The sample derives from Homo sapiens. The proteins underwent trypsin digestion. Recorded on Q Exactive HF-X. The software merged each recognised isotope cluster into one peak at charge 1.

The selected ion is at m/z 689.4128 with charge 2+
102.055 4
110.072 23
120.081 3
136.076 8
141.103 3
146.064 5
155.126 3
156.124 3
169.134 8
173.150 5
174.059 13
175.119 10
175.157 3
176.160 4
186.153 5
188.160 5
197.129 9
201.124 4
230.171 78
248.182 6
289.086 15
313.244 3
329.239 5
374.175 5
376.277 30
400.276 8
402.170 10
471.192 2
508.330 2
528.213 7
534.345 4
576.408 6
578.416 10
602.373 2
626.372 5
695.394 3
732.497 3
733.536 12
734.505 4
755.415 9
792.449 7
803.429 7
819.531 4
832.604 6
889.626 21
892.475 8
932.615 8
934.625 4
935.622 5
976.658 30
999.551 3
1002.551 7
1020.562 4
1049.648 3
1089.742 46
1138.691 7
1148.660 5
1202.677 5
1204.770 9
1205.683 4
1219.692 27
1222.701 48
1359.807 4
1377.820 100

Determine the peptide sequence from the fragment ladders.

Taking the precursor at m/z 689.4128 with its charge of 2+, we get a neutral mass of 1376.811 Da.

y-ion ladder, read starting at the C-terminus, from H2O plus a proton (19.018):
y1 376.277: +357.259 = K(+229.16)
y2 733.536: +357.259 = K(+229.16)
y3 832.604: +99.068 = V
y4 889.626: +57.022 = G
y5 976.658: +87.032 = S
y6 1089.742: +113.084 = L/I
y7 1204.770: +115.028 = D
From the last y ion to the intact peptide (MH+): 173.05 = M with the terminal +42.01

b ladder, starting at 1.007 for a proton, read from the N-terminus:
b1 174.059: +173.052 = M with the terminal +42.01
b2 289.086: +115.027 = D
b3 402.170: +113.084 = L/I
b 1002.551: +600.381 = a gap, not read here
From the last b ion to the whole peptide (MH+ - H2O): 357.26 = K(+229.16)

Match = [Acetyl]-MDLSGVK[TMT6plex]K[TMT6plex], mass (calc.) = 1376.810 Da. Caveat: nothing in these steps tells L from I.

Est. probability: 0.99
Fragment matches:
146.064 a1
174.059 b1
230.171 cleaved tag
289.086 b2
374.175 a3
376.277 y1
402.170 b3
471.192 b4-H2O
528.213 b5-H2O
733.536 y2
832.604 y3
889.626 y4
976.658 y5
1002.551 b7
1089.742 y6
1204.770 y7
1377.820 prec